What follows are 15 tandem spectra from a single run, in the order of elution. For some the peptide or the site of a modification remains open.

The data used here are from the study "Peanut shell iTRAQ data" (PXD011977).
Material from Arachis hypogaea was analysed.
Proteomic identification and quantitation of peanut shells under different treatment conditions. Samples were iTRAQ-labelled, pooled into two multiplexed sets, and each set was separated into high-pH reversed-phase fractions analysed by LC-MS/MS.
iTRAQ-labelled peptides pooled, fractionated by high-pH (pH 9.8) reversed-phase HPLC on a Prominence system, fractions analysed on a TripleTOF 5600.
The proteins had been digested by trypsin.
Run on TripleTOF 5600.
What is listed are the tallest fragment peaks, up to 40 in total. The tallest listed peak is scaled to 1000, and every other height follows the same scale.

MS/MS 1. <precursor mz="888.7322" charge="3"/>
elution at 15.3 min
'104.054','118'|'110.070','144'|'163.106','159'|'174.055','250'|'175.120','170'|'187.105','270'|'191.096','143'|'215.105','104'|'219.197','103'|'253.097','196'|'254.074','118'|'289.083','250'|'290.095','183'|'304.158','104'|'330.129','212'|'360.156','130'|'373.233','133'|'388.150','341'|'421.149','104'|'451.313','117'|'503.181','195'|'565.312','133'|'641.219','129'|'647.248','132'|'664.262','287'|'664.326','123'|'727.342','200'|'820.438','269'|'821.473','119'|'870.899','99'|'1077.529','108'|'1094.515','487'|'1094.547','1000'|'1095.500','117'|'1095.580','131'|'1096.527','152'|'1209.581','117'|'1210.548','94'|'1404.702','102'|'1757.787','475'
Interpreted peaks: y1 at 175.120, y2 at 304.158, y6 at 727.342, y10 at 1094.547, y11 at 1209.581, y16 at 1757.787, b2 at 289.083, b3 at 388.150, b4 at 503.181, y16-NH3++ at 870.899, a3 at 360.156, internal DSS at 290.095, internal DVD at 330.129, internal PEANHD at 664.262, Imm-M at 104.054, Imm-H at 110.070
Best hit: (ac)-MDVDSSMVPEANHDPAAQNHTAER
Chance of being right: 90%
Neutral mass: 2663.175 Da
Residues whose order the peaks leave open: M1-D2, S5-V8, P9-H13, P15-Q18, N19-A22

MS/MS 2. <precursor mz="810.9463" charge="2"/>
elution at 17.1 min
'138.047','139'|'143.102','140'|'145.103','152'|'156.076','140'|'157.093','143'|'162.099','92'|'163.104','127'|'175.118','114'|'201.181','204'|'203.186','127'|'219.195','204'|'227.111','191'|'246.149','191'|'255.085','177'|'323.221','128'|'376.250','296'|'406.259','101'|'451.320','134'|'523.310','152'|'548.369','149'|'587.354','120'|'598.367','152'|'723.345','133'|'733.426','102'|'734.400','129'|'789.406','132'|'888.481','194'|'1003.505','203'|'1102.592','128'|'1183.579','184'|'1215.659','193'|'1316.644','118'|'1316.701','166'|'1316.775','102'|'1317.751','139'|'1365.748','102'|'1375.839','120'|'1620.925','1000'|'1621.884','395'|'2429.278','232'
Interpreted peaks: y1 at 175.118, y9 at 789.406, y10 at 888.481, y11 at 1003.505, y12 at 1102.592, y13 at 1215.659, b1 at 406.259, b4 at 733.426
Best hit: (itraq8)-TLVDVGGGTGTALR
Chance of being right: 90%
Neutral mass: 1619.878 Da
Residues whose order the peaks leave open: G6-L13

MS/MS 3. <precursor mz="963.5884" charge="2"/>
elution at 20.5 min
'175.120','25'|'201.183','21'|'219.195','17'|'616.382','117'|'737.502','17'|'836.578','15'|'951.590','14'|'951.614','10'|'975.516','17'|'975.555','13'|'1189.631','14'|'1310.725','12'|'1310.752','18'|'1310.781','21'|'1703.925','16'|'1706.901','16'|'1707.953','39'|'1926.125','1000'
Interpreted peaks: y1 at 175.120, y6 at 616.382, y9 at 975.516, y11 at 1189.631, b1 at 737.502, b2 at 836.578, b3 at 951.614, b6 at 1310.752, p at 1926.125
Best hit: (itraq8)-K(itraq8)VDMLDGVSVVR
Chance of being right: 90%
Protein's organism: Arachis hypogaea
Neutral mass: 1925.162 Da
Residues whose order the peaks leave open: M4-D6, G7-V11

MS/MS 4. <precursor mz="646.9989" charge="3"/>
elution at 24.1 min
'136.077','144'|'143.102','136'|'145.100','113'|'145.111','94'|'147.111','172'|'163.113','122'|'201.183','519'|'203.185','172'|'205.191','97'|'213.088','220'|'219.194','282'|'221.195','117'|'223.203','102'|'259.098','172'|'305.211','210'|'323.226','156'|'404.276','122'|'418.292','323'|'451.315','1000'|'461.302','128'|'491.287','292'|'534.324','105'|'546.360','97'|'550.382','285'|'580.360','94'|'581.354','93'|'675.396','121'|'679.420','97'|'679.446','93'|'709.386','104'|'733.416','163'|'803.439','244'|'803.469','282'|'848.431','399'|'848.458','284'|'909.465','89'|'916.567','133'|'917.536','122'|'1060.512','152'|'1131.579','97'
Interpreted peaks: y1 at 451.315, y2 at 550.382, y3 at 679.420, b1 at 491.287, b3 at 733.416, b4 at 848.458, b6 at 1060.512, b7 at 1131.579, whole tag at 305.211
Best hit: (itraq8)-WLEDPDAEEVK(itraq8)
Chance of being right: 99%
Protein's organism: Arachis hypogaea
Neutral mass: 1937.975 Da
Residues whose order the peaks leave open: L2-E3, P5-D6

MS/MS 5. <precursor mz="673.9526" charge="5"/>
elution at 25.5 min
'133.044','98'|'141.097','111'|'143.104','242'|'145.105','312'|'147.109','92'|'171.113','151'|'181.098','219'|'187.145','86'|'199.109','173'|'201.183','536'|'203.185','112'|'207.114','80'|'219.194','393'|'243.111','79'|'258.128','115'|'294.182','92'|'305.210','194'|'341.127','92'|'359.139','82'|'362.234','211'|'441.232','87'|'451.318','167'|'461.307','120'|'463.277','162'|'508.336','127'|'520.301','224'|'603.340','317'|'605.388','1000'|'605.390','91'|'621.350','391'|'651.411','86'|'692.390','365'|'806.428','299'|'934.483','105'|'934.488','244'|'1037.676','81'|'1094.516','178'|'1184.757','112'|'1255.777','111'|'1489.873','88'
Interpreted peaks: y1 at 451.318, y2 at 508.336, y3 at 605.390, y4 at 1037.676, y5 at 1184.757, y6 at 1255.777, y8 at 1489.873, b1 at 362.234, b2 at 463.277, b3 at 520.301, b4 at 621.350, b5 at 692.390, b6 at 806.428, b7 at 934.488, b8 at 1094.516, b4-H2O at 603.340, internal PT-CO at 171.113, internal PT-H2O at 181.098, internal PT at 199.109, internal C(cam)PT-H2O at 341.127, internal C(cam)PT at 359.139, internal PTIE at 441.232, internal AFK(itraq8) at 651.411, whole tag at 305.210
Best hit: (itraq8)-GTGTANQC(cam)PTIEGGVESFAFK(itraq8)PGK(itraq8)
Chance of being right: 99%
Neutral mass: 3364.727 Da
Residues whose order the peaks leave open: P9-E16, S17-F18

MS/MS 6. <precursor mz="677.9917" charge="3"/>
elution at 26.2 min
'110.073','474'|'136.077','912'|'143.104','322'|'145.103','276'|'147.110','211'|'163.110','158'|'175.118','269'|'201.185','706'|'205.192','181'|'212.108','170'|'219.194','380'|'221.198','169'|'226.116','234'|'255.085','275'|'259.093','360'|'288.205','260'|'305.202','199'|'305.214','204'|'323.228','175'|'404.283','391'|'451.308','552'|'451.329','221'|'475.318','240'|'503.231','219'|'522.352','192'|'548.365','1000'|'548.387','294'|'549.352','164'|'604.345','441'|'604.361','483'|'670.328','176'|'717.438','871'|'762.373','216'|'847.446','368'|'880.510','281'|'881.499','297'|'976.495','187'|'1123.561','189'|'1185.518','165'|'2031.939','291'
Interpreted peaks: y1 at 175.118, y2 at 288.205, y6 at 762.373, b5 at 847.446, b6 at 976.495, b7 at 1123.561, b9-H2O++ at 670.328, whole tag at 305.214
Best hit: (itraq8)-DRGVDEFFSEEEIR
Chance of being right: 90%
Neutral mass: 2030.953 Da
Residues whose order the peaks leave open: D1-D5, S9-E12

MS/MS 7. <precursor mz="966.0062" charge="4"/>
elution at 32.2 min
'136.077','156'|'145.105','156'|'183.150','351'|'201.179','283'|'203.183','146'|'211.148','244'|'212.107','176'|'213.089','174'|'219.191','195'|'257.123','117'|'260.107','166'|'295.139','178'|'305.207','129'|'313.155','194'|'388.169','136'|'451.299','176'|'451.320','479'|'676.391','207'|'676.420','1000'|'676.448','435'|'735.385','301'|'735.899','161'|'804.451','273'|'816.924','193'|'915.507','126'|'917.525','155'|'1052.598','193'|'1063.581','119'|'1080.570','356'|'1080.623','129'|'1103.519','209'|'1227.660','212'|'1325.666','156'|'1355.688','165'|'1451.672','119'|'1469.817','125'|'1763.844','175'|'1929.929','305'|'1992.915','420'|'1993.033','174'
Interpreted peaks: y1 at 451.320, y3 at 676.420, y6 at 1063.581, b4 at 804.451, b5 at 917.525, b7 at 1227.660, b9++ at 735.385, b10++ at 816.924, b11 at 1763.844, b13 at 1992.915, y5-NH3 at 915.507, y11-H2O++ at 735.899, internal QQ at 257.123, internal MQ at 260.107, Imm-Y at 136.077
Best hit: (itraq8)-VREDLYFQNYMNDPDAPGGTPIMQQPQK(itraq8)
Chance of being right: 90%
Neutral mass: 3859.996 Da
Residues whose order the peaks leave open: V1-D4, Y6-F7, Q8-N9, N12-D13, P14-I22, M23-Q25, P26-Q27

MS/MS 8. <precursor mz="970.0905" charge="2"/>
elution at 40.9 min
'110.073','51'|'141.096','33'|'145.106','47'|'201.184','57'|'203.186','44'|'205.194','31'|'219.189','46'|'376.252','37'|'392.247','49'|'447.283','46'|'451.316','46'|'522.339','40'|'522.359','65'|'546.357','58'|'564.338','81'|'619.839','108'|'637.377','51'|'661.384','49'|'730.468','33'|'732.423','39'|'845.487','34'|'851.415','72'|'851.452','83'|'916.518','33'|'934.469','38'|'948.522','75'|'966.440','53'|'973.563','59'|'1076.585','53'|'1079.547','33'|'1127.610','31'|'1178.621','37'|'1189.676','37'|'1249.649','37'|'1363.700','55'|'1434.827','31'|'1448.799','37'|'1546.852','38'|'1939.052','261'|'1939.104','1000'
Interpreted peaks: y1 at 451.316, y2 at 522.359, y3 at 637.377, y10 at 1434.827, b1 at 392.247, b6 at 948.522, b7 at 1076.585, b8 at 1189.676
Best hit: (itraq8)-SINSLEQILDAK(itraq8)
Chance of being right: 90%
Neutral mass: 1938.166 Da
Residues whose order the peaks leave open: N3-E6

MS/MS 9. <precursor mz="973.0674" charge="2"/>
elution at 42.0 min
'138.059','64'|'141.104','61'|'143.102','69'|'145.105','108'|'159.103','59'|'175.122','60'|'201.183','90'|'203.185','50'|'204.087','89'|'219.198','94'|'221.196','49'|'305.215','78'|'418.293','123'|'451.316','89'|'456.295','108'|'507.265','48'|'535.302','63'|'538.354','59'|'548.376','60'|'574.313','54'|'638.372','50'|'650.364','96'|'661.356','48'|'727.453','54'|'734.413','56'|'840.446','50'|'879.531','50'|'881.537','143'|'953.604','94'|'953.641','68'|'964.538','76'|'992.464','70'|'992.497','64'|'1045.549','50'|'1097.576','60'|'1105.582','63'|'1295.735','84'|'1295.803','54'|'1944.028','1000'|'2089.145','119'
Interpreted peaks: y1 at 175.122, y4 at 456.295, y7 at 727.453, y9 at 953.604, y12 at 1295.803, b2 at 535.302, b6 at 992.497, b7 at 1105.582, p-NH3++ at 964.538, whole tag at 305.215
Best hit: (itraq8)-TEDNLDILTGLPAIR
Chance of being right: 90%
Neutral mass: 1944.120 Da
Residues whose order the peaks leave open: T1-E2, N4-D6, T9-L11, P12-I14

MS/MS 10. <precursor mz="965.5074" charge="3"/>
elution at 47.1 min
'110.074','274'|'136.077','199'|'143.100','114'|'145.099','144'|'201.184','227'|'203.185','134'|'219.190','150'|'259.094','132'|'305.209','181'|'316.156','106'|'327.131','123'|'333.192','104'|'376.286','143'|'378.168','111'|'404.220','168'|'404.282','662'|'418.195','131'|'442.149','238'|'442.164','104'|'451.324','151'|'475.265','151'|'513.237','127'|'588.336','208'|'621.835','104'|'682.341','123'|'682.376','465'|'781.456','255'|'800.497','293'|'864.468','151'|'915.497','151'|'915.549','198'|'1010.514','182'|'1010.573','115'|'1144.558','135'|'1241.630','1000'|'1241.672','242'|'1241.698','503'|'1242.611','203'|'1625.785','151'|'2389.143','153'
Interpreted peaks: y3 at 333.192, y4 at 404.220, y5 at 475.265, y6 at 588.336, y8 at 800.497, y13 at 1241.630, b1 at 404.282, b3 at 682.376, y3-NH3 at 316.156, b5-H2O at 864.468, a1 at 376.286, internal PGGD at 327.131, internal YDV at 378.168, Imm-H at 110.074, Imm-Y at 136.077
Best hit: (itraq8)-VYDVTQYLDDHPGGDDVILAATGR
Chance of being right: 90%
Neutral mass: 2893.500 Da
Residues whose order the peaks leave open: Y2-D3, V4-H11, P12-D16, V17-I18, T22-R24

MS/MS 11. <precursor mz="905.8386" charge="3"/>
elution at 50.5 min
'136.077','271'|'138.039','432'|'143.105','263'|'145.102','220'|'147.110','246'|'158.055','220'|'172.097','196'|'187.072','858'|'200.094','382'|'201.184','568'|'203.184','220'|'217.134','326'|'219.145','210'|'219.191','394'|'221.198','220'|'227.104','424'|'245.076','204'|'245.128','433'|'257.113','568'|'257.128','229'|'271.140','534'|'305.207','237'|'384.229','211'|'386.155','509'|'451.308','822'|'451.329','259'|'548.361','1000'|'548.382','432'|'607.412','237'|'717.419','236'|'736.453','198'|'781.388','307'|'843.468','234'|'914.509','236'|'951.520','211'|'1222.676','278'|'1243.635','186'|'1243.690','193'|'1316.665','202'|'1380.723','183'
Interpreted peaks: y1 at 451.329, y3 at 607.412, y4 at 736.453, b6 at 951.520, b10 at 1380.723
Best hit: (itraq8)-M(ox)LSEIGSVENIPEFIEGVK(itraq8)
Chance of being right: 90%
Neutral mass: 2714.494 Da
Residues whose order the peaks leave open: M1-G6, S7-N10, I11-I15, G17-V18

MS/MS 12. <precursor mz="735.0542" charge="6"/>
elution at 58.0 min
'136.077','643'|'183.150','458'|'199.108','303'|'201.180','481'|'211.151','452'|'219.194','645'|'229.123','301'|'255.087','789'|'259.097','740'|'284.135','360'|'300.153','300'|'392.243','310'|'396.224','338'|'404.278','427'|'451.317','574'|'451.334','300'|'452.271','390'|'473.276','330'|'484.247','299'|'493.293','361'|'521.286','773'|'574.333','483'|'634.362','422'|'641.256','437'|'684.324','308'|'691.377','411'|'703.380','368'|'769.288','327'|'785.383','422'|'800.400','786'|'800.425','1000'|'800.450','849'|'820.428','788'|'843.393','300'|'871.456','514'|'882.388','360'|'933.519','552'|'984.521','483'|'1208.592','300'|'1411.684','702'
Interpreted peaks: y4 at 473.276, y5 at 574.333, y6 at 703.380, y7 at 800.425, y8 at 871.456, b1 at 392.243, b2 at 521.286, b3 at 634.362, b5 at 820.428, b6 at 933.519, a2 at 493.293, internal ELG at 300.153, internal PQGL at 396.224, Imm-Y at 136.077
Best hit: (itraq8)-SELGELSNNPQGLLLEAIHSAGYSGALANPLLAPETALNR
Chance of being right: 90%
Neutral mass: 4404.282 Da
Residues whose order the peaks leave open: G4-E5, S7-L32, A37-R40

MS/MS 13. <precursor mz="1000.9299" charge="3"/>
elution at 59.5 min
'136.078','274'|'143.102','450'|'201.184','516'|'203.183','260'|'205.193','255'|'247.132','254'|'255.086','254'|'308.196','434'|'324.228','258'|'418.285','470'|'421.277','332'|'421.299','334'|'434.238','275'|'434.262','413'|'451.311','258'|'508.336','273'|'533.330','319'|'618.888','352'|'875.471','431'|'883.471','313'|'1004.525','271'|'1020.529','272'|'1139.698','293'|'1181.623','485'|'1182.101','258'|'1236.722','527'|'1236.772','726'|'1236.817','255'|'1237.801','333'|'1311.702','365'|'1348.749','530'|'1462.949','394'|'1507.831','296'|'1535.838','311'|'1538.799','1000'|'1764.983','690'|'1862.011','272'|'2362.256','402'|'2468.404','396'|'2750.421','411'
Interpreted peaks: y10 at 1139.698, y11 at 1236.772, y11++ at 618.888, y13 at 1462.949, y21 at 2468.404, b1 at 434.262, b2 at 533.330, b10 at 1538.799, b12 at 1764.983, b13 at 1862.011, internal LPP at 308.196, internal ILP at 324.228, Imm-Y at 136.078
Best hit: (itraq8)-EVLTYIERDDILPPIIVLQTLSR
Chance of being right: 60%
Runners-up: other (confidence 40%)
Neutral mass: 2999.768 Da

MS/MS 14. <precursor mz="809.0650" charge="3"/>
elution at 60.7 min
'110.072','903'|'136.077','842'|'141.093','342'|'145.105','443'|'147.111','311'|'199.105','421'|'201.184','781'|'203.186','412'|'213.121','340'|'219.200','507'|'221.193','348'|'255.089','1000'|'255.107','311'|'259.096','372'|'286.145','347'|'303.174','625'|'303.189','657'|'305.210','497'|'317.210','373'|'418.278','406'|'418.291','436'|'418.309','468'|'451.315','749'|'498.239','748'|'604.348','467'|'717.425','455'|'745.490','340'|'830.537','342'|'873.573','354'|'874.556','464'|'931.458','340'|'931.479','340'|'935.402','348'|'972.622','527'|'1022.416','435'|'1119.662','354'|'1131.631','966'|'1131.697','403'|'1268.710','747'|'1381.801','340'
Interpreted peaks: y2 at 303.174, y8 at 935.402, y9 at 1022.416, b2 at 213.121, y2-NH3 at 286.145, Imm-Y at 136.077
Best hit: (ac)-AVSGSDVAALYTLLSNSMNADQR
Chance of being right: 60%
Runners-up: other (confidence 40%)
Neutral mass: 2424.173 Da

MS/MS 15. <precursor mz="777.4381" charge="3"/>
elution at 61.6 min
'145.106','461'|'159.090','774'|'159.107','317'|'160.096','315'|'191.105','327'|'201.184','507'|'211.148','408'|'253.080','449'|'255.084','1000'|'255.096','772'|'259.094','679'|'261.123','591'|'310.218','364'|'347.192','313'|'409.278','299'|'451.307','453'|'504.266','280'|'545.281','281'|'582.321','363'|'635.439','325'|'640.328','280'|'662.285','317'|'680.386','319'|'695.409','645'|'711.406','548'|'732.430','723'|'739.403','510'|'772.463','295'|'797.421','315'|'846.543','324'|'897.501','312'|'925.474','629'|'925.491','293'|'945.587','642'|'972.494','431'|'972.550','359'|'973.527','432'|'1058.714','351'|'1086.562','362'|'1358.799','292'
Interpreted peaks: y9 at 1086.562, b6 at 945.587, b9 at 1358.799, y5-NH3 at 582.321, Imm-W at 159.090
Best hit: (itraq8)-ILSVEVLWNPFEDIVPR
Chance of being right: 60%
Runners-up: other (confidence 40%)
Neutral mass: 2329.292 Da